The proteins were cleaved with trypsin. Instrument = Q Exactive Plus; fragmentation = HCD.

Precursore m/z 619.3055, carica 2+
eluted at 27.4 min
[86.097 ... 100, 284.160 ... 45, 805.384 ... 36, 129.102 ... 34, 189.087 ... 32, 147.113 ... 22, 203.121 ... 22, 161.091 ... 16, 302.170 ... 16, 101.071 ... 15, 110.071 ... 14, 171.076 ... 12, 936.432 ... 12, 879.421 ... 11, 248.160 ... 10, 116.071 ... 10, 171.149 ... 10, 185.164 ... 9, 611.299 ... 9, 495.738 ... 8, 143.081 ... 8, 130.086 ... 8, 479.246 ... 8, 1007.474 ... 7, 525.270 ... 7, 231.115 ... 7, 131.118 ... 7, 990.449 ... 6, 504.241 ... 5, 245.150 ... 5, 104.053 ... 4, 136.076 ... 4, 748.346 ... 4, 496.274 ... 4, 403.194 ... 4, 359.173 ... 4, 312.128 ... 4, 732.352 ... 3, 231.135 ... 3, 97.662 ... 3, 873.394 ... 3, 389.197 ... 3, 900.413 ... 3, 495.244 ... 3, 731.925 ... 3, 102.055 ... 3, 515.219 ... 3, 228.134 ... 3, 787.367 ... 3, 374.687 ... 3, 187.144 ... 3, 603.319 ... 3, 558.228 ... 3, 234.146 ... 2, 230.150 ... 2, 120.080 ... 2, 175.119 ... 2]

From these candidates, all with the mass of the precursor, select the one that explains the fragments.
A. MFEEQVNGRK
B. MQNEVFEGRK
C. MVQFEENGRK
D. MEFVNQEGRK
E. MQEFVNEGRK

Answer: C (MVQFEENGRK). How many b and y ions does each candidate match? 1 for A, 1 for B, 9 for C, 1 for D and 3 for E.

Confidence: confident, 98%
Ions assigned:
129.10: y1-H2O
147.11: y1
203.12: a2
302.17: y5^2
101.07: Imm-Q
879.42: y7
495.74: y8-NH3^2
130.09: y1-NH3
1007.47: y8
231.12: b2
990.45: y8-NH3
504.24: y8^2
104.05: Imm-M
359.17: b3
732.35: y6
495.24: y8-H2O^2
102.06: Imm-E
603.32: y5
120.08: Imm-F